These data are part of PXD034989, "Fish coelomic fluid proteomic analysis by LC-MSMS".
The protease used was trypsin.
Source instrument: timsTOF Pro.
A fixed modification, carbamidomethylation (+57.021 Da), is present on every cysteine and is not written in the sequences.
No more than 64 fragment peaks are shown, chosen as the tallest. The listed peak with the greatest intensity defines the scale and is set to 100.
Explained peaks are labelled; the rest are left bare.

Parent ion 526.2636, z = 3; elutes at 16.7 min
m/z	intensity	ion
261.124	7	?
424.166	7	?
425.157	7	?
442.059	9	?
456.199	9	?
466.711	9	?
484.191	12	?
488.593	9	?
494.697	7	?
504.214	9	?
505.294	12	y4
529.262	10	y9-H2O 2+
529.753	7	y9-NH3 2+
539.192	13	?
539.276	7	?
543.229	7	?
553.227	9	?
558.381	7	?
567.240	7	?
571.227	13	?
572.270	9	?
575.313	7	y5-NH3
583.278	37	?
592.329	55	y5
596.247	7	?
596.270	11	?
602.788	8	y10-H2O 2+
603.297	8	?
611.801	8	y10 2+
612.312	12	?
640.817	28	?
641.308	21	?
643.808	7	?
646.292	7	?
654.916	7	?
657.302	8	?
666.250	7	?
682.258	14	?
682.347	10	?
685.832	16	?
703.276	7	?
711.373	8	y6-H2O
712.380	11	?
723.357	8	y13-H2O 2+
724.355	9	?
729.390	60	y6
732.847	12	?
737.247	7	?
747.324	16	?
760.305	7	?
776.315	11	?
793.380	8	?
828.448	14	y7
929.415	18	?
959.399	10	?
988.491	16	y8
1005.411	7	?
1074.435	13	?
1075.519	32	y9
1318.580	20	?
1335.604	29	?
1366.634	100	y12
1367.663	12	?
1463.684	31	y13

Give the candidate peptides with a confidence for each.
IPSGFSCVHSETKK (0.99)

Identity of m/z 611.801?
m/z 611.801, ion y10 2+, the last 10 residues (FSCVHSETKK), charge 2+.

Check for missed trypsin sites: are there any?
It contains 1, located after K13.

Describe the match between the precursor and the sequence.
m/z calculated: 526.2645. Resulting error: -1.6 ppm.

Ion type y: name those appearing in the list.
y4, y5, y6, y7, y8, y9, y10, y12 and y13.